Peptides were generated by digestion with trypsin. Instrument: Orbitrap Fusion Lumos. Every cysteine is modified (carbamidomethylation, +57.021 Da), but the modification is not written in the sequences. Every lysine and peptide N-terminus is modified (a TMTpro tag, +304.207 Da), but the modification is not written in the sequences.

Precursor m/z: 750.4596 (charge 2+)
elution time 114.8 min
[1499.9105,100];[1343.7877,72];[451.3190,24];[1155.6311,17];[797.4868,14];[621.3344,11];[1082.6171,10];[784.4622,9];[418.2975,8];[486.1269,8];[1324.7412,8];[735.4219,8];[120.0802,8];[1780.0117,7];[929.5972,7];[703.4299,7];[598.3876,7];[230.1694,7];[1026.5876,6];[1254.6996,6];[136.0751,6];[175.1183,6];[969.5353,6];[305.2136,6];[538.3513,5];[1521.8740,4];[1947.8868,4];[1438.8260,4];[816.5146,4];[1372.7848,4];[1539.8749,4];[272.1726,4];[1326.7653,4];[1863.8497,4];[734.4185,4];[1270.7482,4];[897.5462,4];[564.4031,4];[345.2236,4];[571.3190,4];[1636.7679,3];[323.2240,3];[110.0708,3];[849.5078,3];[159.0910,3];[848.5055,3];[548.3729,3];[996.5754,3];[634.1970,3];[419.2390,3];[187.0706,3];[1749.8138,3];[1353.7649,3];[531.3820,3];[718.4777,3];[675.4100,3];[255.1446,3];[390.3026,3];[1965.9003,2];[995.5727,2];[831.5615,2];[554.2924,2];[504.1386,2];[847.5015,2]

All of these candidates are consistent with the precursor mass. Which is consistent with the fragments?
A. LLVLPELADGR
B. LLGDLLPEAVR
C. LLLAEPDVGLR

B

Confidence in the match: 0.99
Peak assignments:
y(1) 175.1183
tag ion 305.2136
y(3) 345.2236
a(1) 390.3026
b(1) 418.2975
b(2) 531.3820
y(5)-NH3 554.2924
y(5) 571.3190
b(4) 703.4299
y(7) 797.4868
b(5) 816.5146
b(6) 929.5972
y(9) 969.5353
y(10) 1082.6171
precursor 1499.9105